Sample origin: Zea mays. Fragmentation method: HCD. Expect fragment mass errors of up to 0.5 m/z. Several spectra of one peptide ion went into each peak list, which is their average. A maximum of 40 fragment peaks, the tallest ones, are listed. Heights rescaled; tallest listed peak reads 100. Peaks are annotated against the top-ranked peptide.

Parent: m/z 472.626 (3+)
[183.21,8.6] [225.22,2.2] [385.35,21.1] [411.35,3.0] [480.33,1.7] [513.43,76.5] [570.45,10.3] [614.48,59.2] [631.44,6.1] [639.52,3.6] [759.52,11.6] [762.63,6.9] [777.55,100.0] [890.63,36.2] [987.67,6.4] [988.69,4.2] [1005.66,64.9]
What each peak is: {"y6+": 777.55, "y4+": 513.43, "y8+": 1005.66, "y5+": 614.48, "y7+": 890.63, "y6-H2O+": 759.52, "y8-H2O+": 987.67, "y8-H2O+ isotope": 988.69, "b6+": 639.52, "b4+": 411.35}
Plausible peptides:
- LAILDIYTPLRK [90%]
Mods: none
Intensity explained: 87%
Order not fixed by the main ion series: L1-L4, P9-K12